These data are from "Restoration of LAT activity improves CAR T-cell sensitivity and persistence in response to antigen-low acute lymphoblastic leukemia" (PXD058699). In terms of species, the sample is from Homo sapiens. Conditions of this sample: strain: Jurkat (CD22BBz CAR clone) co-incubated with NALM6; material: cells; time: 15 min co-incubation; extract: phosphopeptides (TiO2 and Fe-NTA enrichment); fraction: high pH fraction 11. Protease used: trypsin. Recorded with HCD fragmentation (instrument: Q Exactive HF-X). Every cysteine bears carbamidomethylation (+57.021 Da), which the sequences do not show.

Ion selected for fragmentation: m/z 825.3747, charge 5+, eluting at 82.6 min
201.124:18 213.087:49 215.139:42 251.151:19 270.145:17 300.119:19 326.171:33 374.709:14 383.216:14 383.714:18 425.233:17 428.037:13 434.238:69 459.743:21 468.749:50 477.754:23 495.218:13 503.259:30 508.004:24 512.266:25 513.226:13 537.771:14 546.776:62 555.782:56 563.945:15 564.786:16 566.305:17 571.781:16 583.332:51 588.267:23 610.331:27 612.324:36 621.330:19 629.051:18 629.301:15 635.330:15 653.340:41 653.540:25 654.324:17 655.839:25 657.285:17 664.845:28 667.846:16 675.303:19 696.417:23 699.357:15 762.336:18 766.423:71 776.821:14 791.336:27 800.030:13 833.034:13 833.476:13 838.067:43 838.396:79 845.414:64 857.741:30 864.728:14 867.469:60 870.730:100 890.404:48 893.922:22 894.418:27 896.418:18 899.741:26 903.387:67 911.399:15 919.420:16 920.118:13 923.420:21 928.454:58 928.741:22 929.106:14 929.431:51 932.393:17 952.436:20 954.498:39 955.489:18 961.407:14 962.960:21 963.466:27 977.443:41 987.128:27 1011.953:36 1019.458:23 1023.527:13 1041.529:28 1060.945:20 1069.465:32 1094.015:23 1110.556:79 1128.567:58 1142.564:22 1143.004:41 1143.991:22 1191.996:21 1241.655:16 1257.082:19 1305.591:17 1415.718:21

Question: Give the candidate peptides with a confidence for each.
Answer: {"RPPSQSLTSSSLSSPDIFDS[Phospho]PS[Phospho]PEEDKEEHISLAHR": 0.99}

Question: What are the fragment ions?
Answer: 383.22 (y3), 583.33 (y5), 696.42 (y6), 833.48 (y7), 610.33 (y10^2), 667.85 (y11^2), 845.41 (y14^2), 563.95 (y14^3), 977.44 (y16^2), 1060.95 (y17^2), 1192.00 (y19^2), 903.39 (y22^3), 932.39 (y23^3), 961.41 (y24^3), 566.31 (b5), 653.34 (b6), 766.42 (b7), 383.71 (b7^2), 867.47 (b8), 434.24 (b8^2), 954.50 (b9), 477.75 (b9^2), 1041.53 (b10), 1128.57 (b11), 564.79 (b11^2), 1241.66 (b12), 621.33 (b12^2), 664.85 (b13^2), 1415.72 (b14), 537.77 (y9-17^2), 928.45 (y16-98^2), 1011.95 (y17-98^2), 1069.47 (y18-98^2), 1143.00 (y19-98^2), 1305.59 (y22-98^2), 635.33 (b6-18), 374.71 (b7-18^2), 425.23 (b8-18^2), 468.75 (b9-18^2), 1023.53 (b10-18), 512.27 (b10-18^2), 1110.56 (b11-18), 555.78 (b11-18^2), 612.32 (b12-18^2), 655.84 (b13-18^2), 699.36 (b14-18^2), 201.12 (int. SL), 213.09 (int. PD), 215.14 (int. LT), 251.15 (int. HI), 300.12 (int. SPD), 326.17 (int. PDI), 588.27 (int. PDIFD)

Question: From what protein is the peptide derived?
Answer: SH3 domain-containing kinase-binding protein 1 (SH3KBP1, Q96B97), residues 490 to 525.

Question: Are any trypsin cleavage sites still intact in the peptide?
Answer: Yes: after K27 (1 in all).

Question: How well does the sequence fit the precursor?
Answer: We calculate m/z 825.3724, so the error is +2.8 ppm.

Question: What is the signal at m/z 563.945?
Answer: The ion at m/z 563.945 is y14^3, corresponding to the last 14 residues (PEEDKEEHISLAHR), charge 3+.